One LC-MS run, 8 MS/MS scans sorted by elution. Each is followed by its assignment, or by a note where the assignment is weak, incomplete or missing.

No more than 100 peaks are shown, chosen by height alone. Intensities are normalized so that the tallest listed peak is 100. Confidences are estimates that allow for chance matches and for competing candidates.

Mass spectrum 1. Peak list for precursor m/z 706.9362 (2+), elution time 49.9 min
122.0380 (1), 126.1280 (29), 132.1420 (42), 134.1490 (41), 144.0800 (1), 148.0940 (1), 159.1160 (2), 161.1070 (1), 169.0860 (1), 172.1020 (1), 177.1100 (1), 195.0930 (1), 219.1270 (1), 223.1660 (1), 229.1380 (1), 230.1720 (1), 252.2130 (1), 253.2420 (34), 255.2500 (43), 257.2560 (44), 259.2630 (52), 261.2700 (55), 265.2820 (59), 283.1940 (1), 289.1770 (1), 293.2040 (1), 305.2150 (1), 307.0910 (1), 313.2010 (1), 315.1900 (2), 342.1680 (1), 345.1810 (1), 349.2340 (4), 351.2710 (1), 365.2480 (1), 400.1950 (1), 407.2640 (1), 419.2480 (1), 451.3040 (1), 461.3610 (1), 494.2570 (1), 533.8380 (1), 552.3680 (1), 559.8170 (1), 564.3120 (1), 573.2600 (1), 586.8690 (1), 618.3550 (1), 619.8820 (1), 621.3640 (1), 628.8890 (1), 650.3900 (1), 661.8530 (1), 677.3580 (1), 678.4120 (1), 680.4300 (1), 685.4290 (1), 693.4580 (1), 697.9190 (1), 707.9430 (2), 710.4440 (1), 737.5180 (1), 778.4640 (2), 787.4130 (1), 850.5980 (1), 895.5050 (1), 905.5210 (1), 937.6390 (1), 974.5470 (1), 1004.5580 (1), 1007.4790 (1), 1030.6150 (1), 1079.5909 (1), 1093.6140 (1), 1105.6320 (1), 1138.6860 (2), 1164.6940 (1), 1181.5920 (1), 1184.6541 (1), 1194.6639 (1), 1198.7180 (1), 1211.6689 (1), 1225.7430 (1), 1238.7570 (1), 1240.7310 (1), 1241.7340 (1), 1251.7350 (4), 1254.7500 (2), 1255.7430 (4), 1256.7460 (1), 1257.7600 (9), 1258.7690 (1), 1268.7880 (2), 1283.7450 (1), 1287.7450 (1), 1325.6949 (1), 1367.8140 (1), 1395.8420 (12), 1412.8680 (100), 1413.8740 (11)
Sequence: (+304.21)-K(+304.21)LSEATR 0.25
Peak annotations: 126.1280 reporter ion, 132.1420 reporter ion, 134.1490 reporter ion, 305.2150 cleaved tag, 533.8380 b4 2+, 619.8820 b6 2+, 737.5180 b1, 850.5980 b2, 937.6390 b3, 1238.7570 b6, 1412.8680 precursor, 1413.8740 precursor 13C

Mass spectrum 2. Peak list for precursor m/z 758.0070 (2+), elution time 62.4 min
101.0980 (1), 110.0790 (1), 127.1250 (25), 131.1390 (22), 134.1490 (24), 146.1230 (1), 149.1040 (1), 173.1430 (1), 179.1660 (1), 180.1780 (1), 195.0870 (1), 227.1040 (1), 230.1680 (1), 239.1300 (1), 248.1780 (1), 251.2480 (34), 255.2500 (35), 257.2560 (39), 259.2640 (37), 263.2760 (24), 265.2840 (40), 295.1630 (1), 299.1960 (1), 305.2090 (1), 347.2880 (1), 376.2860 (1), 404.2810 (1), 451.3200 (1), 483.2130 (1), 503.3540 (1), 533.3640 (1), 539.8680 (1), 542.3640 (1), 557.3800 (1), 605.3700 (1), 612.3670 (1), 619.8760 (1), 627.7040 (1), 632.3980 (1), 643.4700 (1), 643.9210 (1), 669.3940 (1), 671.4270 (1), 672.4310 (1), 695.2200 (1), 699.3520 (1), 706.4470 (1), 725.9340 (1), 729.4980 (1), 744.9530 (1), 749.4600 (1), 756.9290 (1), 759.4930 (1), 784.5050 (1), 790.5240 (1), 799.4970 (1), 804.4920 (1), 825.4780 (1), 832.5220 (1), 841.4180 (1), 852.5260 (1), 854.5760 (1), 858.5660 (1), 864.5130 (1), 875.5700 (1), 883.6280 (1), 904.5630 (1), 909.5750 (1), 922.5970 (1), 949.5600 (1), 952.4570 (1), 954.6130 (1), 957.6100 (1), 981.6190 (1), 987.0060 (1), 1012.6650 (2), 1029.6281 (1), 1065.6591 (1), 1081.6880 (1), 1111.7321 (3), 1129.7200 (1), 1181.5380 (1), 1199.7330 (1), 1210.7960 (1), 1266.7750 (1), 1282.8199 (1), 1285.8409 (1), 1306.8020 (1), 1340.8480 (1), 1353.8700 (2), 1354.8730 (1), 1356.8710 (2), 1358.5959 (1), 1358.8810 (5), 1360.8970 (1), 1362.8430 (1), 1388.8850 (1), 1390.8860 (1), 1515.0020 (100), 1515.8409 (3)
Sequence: not identified

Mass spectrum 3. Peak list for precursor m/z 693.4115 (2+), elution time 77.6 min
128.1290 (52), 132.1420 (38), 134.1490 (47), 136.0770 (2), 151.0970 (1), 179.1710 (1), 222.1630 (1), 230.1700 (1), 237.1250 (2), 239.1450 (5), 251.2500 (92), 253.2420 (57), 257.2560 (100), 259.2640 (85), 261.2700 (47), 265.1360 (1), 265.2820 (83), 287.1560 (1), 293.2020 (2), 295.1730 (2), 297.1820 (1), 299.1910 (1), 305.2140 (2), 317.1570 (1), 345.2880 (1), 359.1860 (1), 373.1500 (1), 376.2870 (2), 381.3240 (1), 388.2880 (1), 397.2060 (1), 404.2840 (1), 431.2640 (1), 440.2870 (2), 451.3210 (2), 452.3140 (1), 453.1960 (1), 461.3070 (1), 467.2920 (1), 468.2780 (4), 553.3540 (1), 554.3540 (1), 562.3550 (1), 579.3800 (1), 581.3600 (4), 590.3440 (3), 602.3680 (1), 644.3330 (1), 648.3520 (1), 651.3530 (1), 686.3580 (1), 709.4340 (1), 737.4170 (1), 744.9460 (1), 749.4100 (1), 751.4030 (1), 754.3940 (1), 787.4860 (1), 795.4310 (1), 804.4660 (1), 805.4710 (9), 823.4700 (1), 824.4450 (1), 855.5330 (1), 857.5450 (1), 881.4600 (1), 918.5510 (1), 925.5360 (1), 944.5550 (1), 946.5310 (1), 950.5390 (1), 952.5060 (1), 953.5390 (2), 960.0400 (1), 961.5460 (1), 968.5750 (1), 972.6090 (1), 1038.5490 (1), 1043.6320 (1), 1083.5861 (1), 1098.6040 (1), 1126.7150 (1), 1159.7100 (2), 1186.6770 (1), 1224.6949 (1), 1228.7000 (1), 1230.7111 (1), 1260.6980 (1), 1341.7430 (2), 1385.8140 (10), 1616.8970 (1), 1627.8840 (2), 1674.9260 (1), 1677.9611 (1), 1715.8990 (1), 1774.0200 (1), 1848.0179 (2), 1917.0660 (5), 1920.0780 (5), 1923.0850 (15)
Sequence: no reliable match
Several fragments fit a peptide of similar m/z: (+304.21)-VGEFSGANK(+304.21)EK(+304.21), 3+, precursor 693.41. Ions: 451.3210 y1, 461.3070 b2, 590.3440 b3, 737.4170 b4, 824.4450 b5, 952.5060 b7, 1126.7150 y4, 1627.8840 b10, 1674.9260 y10

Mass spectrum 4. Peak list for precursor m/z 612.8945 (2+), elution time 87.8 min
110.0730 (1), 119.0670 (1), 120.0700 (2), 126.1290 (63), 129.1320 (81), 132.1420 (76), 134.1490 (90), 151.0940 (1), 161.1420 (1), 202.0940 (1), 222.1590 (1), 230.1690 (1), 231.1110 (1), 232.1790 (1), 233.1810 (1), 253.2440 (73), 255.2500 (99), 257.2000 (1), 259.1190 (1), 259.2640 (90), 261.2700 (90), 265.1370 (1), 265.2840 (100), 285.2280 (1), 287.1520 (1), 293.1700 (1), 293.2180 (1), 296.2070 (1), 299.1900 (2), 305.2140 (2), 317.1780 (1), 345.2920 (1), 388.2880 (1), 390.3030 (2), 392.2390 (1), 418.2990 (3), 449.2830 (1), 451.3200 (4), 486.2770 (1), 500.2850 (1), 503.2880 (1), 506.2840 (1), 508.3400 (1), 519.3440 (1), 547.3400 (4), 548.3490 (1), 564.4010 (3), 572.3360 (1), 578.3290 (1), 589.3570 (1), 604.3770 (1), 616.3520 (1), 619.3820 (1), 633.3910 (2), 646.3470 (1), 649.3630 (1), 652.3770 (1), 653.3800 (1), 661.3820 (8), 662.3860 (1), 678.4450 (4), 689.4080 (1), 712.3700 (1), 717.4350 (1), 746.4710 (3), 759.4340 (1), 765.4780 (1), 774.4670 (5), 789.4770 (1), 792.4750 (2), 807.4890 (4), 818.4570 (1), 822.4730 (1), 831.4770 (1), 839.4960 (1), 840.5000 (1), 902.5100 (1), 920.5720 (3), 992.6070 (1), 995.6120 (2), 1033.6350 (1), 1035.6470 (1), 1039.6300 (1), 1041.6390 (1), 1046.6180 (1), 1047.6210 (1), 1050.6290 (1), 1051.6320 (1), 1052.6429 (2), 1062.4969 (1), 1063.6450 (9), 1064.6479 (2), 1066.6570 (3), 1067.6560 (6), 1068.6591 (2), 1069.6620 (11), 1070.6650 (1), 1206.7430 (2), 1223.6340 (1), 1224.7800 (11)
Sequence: none found

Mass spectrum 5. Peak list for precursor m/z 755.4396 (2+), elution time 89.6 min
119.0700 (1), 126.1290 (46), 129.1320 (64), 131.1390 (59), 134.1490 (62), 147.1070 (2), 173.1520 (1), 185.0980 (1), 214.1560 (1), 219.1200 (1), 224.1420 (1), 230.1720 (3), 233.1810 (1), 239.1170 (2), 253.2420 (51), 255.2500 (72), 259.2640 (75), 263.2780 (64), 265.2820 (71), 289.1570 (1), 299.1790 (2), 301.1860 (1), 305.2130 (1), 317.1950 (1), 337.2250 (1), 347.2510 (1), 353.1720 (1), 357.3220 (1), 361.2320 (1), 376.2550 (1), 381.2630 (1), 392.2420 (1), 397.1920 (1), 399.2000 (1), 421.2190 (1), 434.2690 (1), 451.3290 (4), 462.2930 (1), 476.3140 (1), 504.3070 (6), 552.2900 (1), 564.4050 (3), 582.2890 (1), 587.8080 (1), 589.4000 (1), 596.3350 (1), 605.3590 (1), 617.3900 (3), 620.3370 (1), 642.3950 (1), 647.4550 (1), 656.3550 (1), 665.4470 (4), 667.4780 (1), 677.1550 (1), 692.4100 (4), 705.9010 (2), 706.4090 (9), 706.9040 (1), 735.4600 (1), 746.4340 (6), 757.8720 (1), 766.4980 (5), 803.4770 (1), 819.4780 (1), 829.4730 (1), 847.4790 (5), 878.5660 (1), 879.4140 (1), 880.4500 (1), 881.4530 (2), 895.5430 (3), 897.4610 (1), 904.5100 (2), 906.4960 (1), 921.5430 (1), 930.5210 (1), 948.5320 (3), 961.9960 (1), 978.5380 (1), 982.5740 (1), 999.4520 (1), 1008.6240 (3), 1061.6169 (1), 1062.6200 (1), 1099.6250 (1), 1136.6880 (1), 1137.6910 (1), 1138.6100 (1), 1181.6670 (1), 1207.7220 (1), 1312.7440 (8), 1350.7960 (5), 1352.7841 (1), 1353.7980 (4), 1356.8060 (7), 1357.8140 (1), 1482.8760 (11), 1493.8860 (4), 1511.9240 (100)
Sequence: no reliable match

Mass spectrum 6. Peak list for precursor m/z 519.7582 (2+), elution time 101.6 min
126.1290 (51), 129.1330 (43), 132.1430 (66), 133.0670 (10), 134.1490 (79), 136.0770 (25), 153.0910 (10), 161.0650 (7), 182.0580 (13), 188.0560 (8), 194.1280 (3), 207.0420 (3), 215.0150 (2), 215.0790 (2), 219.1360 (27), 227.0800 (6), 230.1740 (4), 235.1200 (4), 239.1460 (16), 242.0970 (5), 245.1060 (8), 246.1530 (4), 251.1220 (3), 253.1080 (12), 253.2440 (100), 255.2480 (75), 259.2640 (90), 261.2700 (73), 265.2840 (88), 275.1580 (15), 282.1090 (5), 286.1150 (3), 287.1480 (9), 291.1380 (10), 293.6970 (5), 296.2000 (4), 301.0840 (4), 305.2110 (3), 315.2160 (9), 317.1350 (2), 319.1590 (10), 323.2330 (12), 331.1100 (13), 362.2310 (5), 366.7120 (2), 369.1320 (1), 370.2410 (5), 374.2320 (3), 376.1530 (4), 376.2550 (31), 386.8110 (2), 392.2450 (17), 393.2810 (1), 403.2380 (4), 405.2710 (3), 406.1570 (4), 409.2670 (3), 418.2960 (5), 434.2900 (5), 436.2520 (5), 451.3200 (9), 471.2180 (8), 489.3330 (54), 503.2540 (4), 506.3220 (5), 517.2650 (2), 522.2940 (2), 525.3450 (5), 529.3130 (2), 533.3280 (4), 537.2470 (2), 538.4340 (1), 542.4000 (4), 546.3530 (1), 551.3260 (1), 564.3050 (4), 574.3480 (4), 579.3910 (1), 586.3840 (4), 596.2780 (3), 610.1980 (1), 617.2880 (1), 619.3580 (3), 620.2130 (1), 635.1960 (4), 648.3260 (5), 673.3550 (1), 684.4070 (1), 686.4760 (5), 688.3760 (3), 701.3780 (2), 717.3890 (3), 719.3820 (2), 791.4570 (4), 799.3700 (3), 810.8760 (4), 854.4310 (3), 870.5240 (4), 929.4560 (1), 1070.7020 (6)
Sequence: unidentified

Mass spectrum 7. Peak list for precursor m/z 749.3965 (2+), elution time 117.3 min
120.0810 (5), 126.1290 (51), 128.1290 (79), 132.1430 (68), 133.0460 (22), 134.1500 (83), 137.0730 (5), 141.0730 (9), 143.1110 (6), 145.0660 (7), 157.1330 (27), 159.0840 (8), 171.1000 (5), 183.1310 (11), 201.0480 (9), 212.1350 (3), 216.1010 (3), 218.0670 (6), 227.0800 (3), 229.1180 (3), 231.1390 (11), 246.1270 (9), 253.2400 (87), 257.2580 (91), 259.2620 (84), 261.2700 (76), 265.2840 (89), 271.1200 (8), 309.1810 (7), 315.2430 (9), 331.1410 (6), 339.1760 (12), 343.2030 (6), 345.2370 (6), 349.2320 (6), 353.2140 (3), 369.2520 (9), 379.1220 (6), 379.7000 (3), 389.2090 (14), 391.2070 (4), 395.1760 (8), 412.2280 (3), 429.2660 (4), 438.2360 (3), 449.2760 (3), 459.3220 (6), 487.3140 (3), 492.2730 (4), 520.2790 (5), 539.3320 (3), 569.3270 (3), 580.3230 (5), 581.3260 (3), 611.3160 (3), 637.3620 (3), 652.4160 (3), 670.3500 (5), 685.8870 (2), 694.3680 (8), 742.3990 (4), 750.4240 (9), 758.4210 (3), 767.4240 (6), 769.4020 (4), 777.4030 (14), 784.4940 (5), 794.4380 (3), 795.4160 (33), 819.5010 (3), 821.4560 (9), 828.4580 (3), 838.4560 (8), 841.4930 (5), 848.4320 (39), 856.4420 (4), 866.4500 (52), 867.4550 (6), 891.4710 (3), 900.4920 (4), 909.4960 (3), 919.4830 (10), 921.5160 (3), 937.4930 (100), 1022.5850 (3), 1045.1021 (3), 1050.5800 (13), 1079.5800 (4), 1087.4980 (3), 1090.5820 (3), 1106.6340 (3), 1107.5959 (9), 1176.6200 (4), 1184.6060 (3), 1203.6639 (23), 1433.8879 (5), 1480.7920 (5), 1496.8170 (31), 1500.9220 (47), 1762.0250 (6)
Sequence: no reliable match

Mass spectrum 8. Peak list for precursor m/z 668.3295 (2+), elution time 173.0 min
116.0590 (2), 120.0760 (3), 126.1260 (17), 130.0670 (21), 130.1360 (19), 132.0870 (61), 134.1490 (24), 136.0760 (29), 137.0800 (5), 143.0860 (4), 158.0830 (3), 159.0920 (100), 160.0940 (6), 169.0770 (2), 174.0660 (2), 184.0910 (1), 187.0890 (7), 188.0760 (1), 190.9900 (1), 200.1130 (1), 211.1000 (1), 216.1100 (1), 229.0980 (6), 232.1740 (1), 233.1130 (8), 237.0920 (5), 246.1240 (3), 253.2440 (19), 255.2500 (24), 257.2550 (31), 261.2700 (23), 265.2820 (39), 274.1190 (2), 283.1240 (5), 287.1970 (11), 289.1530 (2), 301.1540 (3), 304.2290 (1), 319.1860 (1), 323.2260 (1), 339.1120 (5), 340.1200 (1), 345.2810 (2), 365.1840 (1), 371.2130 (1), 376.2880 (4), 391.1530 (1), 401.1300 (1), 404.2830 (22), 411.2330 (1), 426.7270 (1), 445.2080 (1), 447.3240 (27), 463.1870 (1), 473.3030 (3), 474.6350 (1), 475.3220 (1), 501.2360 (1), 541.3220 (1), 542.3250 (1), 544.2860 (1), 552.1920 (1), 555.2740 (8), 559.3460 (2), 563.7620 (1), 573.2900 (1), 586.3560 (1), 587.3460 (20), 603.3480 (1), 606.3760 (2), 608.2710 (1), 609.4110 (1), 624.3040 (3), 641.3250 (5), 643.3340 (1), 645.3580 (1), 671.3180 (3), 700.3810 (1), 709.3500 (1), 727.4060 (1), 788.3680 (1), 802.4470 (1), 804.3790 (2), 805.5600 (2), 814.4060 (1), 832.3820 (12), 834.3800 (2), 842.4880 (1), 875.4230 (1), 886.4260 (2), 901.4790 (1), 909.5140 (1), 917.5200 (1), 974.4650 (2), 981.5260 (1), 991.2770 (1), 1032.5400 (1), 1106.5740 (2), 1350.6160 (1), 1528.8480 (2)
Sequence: unknown

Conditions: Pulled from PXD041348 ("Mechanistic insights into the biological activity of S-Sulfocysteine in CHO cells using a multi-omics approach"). The material is from Cricetulus griseus. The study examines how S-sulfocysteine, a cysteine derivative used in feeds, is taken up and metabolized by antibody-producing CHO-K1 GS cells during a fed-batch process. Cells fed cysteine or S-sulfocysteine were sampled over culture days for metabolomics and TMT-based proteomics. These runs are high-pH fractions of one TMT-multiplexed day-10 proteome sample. Cleaved with trypsin. These spectra were measured on timsTOF Pro.